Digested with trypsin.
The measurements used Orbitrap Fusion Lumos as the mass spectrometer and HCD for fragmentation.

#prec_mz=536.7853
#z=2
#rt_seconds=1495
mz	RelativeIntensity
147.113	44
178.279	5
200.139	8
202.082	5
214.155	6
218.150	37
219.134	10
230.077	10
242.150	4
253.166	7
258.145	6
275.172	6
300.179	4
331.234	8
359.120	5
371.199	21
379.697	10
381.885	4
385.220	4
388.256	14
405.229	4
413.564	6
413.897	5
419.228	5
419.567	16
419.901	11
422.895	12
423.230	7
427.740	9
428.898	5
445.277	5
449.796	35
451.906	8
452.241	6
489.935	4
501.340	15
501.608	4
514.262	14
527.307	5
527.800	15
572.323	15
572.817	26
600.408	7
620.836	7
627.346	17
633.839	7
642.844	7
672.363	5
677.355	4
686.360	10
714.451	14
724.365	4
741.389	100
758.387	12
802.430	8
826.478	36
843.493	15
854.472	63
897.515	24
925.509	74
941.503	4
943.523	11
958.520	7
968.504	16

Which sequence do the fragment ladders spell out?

The 2+ precursor ion, m/z 536.7853, has neutral mass 1071.556 Da.

y ions: C-terminus first, starting mass water plus a proton (19.018):
y1 147.113: +128.095 = K
y2 275.172: +128.059 = Q
y3 388.256: +113.084 = L/I
y4 501.340: +113.084 = L/I
y5 600.408: +99.068 = V
y6 714.451: +114.043 = N
y7 843.493: +129.042 = E
y8 958.520: +115.027 = D
From the last y ion up to MH+: 114.04 = N

b series, read from the N-terminus, beginning at a proton (1.007):
b2 230.077: +229.070 = maybe D + N; order not shown
b3 359.120: +129.043 = E

For the matched peptide, NDENVILQK, the calculated mass is 1071.556 Da. The masses do not tell L from I, so that choice is not read from the ladders.

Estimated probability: 99%
Labelled peaks: 147.113 -> y1; 202.082 -> a2; 230.077 -> b2; 258.145 -> y2-17; 275.172 -> y2; 359.120 -> b3; 388.256 -> y3; 501.340 -> y4; 600.408 -> y5; 714.451 -> y6; 843.493 -> y7; 941.503 -> y8-17; 958.520 -> y8